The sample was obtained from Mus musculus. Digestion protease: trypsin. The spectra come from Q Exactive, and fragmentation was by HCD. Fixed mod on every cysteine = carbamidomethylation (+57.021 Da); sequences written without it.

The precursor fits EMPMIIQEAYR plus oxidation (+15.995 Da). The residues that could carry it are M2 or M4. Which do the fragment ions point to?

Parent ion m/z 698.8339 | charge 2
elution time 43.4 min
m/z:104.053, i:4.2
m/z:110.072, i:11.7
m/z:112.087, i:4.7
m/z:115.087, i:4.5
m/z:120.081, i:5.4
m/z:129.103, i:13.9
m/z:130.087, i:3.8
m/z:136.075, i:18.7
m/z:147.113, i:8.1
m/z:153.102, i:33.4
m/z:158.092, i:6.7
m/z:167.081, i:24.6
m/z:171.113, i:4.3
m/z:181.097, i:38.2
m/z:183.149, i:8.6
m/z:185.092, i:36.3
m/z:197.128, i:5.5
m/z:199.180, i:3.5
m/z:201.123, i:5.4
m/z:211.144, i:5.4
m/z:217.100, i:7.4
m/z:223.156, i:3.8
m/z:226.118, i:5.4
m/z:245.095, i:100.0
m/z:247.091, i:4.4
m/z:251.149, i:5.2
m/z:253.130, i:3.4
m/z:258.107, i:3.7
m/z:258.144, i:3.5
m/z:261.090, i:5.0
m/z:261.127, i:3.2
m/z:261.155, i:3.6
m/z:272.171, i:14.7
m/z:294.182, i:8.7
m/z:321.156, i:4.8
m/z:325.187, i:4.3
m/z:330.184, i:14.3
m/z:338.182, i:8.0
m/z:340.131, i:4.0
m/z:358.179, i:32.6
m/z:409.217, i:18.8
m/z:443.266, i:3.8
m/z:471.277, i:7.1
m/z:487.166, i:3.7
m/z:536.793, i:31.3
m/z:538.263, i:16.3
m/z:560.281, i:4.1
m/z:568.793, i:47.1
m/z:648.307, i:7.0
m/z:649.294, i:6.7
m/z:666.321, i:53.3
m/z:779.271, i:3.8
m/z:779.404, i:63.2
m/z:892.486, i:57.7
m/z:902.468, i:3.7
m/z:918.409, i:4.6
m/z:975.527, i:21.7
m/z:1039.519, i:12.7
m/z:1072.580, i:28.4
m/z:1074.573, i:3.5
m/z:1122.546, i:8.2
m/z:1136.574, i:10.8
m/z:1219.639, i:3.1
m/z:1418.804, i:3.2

With the modification at M4, the peptide reads EMPM(+15.99)IIQEAYR. Agreement with y9++ at 568.793, y8 at 1039.519 and y9 at 1136.574 is found for M4 but not for M2.

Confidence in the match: very strong, 99%
Peak annotations:
m/z 779.40: y6
m/z 892.49: y7
m/z 666.32: y5
m/z 568.79: y9++
m/z 358.18: PM(+15.99)I internal
m/z 536.79: y9-CH4SO++
m/z 1072.58: y9-CH4SO
m/z 975.53: y8-CH4SO
m/z 409.22: y3
m/z 136.08: imm(Y)
m/z 538.26: y4
m/z 1039.52: y8
m/z 1136.57: y9
m/z 338.18: y2
m/z 648.31: y5-H2O
m/z 649.29: y5-NH3
m/z 158.09: y1-NH3
m/z 261.09: b2
m/z 321.16: y2-NH3
m/z 112.09: imm(R-NH3)
m/z 104.05: imm(M)
m/z 560.28: y9-NH3++
m/z 340.13: b3-H2O
m/z 487.17: b4-H2O